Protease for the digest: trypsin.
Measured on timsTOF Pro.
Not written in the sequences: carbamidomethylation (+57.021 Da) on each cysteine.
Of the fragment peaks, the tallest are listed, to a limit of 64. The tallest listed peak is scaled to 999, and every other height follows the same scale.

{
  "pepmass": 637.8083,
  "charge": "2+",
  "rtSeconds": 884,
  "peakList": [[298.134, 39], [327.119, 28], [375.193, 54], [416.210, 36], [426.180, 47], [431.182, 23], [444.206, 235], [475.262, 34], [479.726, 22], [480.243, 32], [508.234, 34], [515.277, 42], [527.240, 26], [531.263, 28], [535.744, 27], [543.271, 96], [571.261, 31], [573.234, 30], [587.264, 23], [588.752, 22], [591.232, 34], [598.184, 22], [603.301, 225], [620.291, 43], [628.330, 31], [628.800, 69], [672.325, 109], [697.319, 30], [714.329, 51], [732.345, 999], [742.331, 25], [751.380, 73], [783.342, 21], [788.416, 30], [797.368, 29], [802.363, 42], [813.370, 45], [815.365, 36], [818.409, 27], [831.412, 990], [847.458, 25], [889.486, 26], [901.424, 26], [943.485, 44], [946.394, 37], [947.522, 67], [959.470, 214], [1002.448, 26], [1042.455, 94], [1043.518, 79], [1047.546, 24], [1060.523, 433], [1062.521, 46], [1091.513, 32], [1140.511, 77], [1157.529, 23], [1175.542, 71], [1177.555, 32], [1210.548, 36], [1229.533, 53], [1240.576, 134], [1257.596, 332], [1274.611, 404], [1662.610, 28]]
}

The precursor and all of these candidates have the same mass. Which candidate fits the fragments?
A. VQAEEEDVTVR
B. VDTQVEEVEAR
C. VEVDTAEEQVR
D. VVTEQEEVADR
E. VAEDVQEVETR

B, VDTQVEEVEAR.

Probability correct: 99%
Fragment annotation:
ion	m/z
y6	732.345
y7	831.412
y9	1060.523
precursor	1274.611
b4	444.206
y5	603.301
y8	959.470
b6	672.325
b5	543.271
y10	1175.542
precursor-H2O^2+	628.800
y3	375.193
y6-H2O	714.329
a5	515.277
b3-H2O	298.134
y7^2+	416.210
y8^2+	480.243
y10-H2O	1157.529
b7-H2O	783.342